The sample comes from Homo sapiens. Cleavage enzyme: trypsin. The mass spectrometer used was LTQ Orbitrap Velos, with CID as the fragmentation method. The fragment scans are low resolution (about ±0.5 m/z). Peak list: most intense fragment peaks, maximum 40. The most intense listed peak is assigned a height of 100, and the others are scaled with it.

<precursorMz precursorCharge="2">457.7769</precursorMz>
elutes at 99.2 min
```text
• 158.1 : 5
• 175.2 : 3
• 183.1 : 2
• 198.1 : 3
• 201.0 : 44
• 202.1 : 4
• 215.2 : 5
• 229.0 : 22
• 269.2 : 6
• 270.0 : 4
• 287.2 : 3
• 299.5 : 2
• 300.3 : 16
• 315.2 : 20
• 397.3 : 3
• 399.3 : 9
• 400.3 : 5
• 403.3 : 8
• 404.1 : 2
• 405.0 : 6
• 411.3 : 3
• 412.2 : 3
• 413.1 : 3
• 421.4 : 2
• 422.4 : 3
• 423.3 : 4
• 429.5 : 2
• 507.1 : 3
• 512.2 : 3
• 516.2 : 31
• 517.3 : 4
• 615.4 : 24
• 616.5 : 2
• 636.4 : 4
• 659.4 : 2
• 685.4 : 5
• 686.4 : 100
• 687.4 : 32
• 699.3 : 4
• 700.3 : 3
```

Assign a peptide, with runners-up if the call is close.
DIAVLFTK(+8)
Chance of being right: 99%

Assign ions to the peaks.
201.0 a2+, 229.0 b2+, 300.3 b3+, 399.3 b4+, 403.3 y3+, 404.1 y3+ 13C, 512.2 b5+, 516.2 y4+, 517.3 y4+ 13C, 615.4 y5+, 616.5 y5+ 13C, 659.4 b6+, 686.4 y6+, 687.4 y6+ 13C

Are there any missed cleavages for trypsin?
No, none.